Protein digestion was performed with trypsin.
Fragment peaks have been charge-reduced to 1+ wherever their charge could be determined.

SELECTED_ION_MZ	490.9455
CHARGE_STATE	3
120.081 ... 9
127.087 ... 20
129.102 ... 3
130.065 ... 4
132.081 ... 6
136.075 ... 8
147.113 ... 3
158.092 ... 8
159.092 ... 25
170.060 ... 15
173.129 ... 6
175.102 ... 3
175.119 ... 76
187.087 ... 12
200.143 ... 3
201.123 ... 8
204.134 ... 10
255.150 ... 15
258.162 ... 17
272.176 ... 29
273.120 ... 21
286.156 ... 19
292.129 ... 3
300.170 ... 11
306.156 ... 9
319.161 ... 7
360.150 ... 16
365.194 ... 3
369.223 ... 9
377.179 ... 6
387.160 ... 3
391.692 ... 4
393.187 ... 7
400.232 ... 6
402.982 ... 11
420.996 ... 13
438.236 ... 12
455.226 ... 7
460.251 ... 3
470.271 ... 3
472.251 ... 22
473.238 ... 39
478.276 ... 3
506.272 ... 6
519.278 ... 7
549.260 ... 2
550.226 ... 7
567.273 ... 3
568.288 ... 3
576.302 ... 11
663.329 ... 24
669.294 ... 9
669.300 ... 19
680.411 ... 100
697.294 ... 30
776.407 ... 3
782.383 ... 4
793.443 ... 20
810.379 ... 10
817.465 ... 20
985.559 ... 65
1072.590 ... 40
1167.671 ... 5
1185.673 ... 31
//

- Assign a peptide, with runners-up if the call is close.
  VWLSPAHPLTPPR
Match confidence: 99%
Alternative assignments: -

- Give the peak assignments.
  158.092 y1-NH3; 159.092 Imm-W; 173.129 internal LS-CO; 175.119 y1; 201.123 internal LS; 255.150 y2-NH3; 258.162 a2; 272.176 y2; 286.156 b2; 300.170 internal WL; 306.156 internal PAH; 369.223 y3; 393.187 internal SPAH; 400.232 y7-H2O 2+; 470.271 y4; 680.411 y6; 817.465 y7; 985.559 y9; 1072.590 y10; 1167.671 y11-H2O; 1185.673 y11

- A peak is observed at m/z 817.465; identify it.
  That's y7 at m/z 817.465, in other words the last 7 residues (HPLTPPR), charge 1+.

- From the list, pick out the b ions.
  b2.